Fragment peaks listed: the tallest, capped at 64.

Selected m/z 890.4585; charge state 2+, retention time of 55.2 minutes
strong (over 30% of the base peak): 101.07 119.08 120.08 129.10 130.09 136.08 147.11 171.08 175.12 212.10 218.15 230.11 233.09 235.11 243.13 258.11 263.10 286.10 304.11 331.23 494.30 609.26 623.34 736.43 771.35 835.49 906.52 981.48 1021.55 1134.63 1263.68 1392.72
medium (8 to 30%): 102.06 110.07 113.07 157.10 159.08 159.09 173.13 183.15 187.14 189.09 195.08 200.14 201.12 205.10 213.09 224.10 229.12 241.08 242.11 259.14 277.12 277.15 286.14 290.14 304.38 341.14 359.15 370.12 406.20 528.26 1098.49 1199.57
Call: ASTQEELDAVLEYLAK
Confidence: 90%
Calculated mass: 1778.8938 Da; Error: +4.8 ppm; Explained intensity: 46%; Bonds covered: 13 of 15; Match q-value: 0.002
Assigned peaks: 101.07 -> immonium Q; 102.06 -> immonium E; 129.10 -> y_1-H2O; 130.09 -> y_1-NH3; 136.08 -> immonium Y; 147.11 -> y_1; 159.08 -> b_2; 200.14 -> y_2-H2O; 201.12 -> y_2-NH3; 218.15 -> y_2; 242.11 -> b_3-H2O; 286.14 -> int. DAV; 331.23 -> y_3; 341.14 -> int. TQE-H2O; 359.15 -> int. TQE; 406.20 -> int. LEY; 494.30 -> y_4; 623.34 -> y_5; 736.43 -> y_6; 835.49 -> y_7; 906.52 -> y_8; 1021.55 -> y_9; 1134.63 -> y_10; 1263.68 -> y_11; 1392.72 -> y_12

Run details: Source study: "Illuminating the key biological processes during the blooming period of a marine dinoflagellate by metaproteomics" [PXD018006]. Sample origin: Prorocentrum donghaiense. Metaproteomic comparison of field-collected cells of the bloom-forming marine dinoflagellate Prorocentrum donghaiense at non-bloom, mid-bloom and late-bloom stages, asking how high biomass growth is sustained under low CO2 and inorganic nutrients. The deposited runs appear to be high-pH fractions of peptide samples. Sample conditions: material: cells (field phytoplankton); setting: coastal sea, dinoflagellate bloom area; extract: tryptic peptides, high-pH reversed-phase fraction. The digestion used trypsin. Instrument: Q Exactive HF; fragmentation: HCD.